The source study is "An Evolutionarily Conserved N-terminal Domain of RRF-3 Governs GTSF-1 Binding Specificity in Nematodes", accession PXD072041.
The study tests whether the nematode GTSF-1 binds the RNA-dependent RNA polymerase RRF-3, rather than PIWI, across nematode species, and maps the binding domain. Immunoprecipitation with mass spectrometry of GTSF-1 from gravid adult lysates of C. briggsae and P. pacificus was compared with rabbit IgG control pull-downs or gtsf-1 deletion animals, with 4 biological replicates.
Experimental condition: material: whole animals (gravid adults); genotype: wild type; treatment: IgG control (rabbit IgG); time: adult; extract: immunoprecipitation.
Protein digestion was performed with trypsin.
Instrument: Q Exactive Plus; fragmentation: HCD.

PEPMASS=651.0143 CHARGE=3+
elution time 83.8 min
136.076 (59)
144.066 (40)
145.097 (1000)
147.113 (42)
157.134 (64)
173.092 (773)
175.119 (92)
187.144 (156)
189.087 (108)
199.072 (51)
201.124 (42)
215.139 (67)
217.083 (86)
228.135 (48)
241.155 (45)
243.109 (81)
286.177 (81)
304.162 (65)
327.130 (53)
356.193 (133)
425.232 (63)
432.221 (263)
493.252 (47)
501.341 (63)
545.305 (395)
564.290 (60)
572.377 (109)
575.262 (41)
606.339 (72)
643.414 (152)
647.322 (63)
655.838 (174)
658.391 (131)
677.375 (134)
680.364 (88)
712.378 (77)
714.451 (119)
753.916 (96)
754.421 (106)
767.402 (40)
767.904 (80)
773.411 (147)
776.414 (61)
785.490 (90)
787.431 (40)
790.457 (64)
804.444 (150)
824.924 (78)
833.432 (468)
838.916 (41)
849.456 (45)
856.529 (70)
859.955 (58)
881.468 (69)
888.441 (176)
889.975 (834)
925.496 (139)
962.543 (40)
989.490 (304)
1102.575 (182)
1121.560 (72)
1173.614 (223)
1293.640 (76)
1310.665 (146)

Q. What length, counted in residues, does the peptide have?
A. It contains 17 residues.

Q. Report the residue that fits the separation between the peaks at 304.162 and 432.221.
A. The observed gap, 128.059, agrees with the residue mass of glutamine (Q), 128.059.

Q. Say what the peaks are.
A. 145.097 -> a2 | 889.975 -> y15^2 | 173.092 -> b2 | 833.432 -> y14^2 | 545.305 -> y4 | 989.490 -> y8 | 432.221 -> y3 | 1173.614 -> y10 | 1102.575 -> y9 | 888.441 -> y7 | 655.838 -> y11^2 | 187.144 -> LT-CO internal | 773.411 -> y6 | 1310.665 -> y11 | 925.496 -> y16^2 | 356.193 -> LNQ internal | 658.391 -> y5 | 189.087 -> TD-CO internal | 175.119 -> y1 | 217.083 -> TD internal | 243.109 -> NQ internal | 286.177 -> b3 | 767.904 -> y13-NH3^2 | 824.924 -> y14-NH3^2 | 712.378 -> y12^2 | 1293.640 -> b12 | 881.468 -> y15-NH3^2 | 215.139 -> LT internal | 304.162 -> y2 | 647.322 -> b12^2 | 425.232 -> b8^2 | 776.414 -> y13^2 | 199.072 -> TD-H2O internal | 228.135 -> LN internal | 493.252 -> NQLH internal | 849.456 -> b8 | 767.402 -> y13-H2O^2 | 962.543 -> b9

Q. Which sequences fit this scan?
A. TALNQLHALTDDIIQER (confidence 99%)

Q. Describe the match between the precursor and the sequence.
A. By calculation the m/z is 651.0130, which means an error of +2.1 ppm.

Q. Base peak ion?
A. Ion: a2. m/z: 145.097. Corresponds to the first 2 residues (TA), charge 1+, minus CO.